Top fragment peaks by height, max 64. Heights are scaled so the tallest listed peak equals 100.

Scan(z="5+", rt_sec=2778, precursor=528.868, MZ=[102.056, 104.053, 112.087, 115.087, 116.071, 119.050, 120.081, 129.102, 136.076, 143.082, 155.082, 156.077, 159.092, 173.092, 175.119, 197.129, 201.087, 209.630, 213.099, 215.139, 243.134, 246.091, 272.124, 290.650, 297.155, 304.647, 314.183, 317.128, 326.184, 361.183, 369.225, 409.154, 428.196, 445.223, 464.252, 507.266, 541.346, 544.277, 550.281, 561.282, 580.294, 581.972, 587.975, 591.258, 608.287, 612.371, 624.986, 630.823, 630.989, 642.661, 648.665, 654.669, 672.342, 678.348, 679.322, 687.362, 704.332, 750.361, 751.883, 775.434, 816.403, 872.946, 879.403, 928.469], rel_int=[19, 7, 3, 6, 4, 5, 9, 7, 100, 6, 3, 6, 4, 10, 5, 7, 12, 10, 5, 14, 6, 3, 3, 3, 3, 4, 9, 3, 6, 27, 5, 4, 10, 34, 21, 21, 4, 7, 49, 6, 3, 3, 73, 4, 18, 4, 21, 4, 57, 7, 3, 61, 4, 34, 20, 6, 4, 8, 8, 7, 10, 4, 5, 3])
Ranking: {"KANMYAAELEELRASLESSERSR": "confident, 99%"}
Mods: none | Monoisotopic mass: 2639.2973 Da | Matched intensity: 81% | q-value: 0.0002 | Order taken from the database: K1-N3, L12-R13, A14-E17, S18-E20, R21-S22
Fragment assignments: 102.056 [immonium E], 104.053 [immonium M], 112.087 [immonium R-NH3], 115.087 [int. AA-CO], 136.076 [immonium Y], 143.082 [int. AA], 173.092 [int. AE-CO], 175.119 [y1], 201.087 [int. AE], 209.630 [y3++], 215.139 [int. EL-CO], 243.134 [int. EL], 246.091 [int. NM], 272.124 [int. AAE], 297.155 [b3-NH3], 304.647 [b5++], 314.183 [b3], 317.128 [int. ANM], 361.183 [y6++], 409.154 [int. NMY], 428.196 [b4-NH3], 445.223 [b4], 464.252 [y12+++], 550.281 [y14+++], 561.282 [y10++], 580.294 [a5], 587.975 [y15+++], 591.258 [b5-NH3], 608.287 [b5], 630.823 [y11-NH3++], 630.989 [y16+++], 654.669 [y17+++], 678.348 [y18+++], 679.322 [b6], 687.362 [y12-NH3++], 704.332 [y6-NH3], 750.361 [b7], 816.403 [y14-NH3++], 872.946 [y15-NH3++], 879.403 [b8]

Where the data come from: Origin (species): Macrostomum lignano. The sample: strain: DV1; material: tail tissue; extract: deglycosylated. Peptides were produced with Lys-N as the protease. Which instrument and fragmentation? Q Exactive and HCD.